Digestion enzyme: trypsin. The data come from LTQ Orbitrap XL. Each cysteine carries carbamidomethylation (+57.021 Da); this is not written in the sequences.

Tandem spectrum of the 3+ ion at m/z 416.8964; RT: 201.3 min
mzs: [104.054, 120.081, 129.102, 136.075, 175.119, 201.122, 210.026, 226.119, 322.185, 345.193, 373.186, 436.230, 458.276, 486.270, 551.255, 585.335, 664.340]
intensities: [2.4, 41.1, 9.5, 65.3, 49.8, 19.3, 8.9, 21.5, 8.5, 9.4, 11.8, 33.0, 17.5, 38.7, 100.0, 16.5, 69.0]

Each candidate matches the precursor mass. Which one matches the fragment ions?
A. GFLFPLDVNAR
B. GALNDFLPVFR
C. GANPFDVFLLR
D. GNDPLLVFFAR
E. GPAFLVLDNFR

E, i.e. GPAFLVLDNFR.

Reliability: 99%
Peak assignments:
- 120.081: immonium F
- 175.119: y1
- 226.119: b3
- 322.185: y2
- 345.193: a4
- 373.186: b4
- 436.230: y3
- 458.276: a5
- 486.270: b5
- 551.255: y4
- 585.335: b6
- 664.340: y5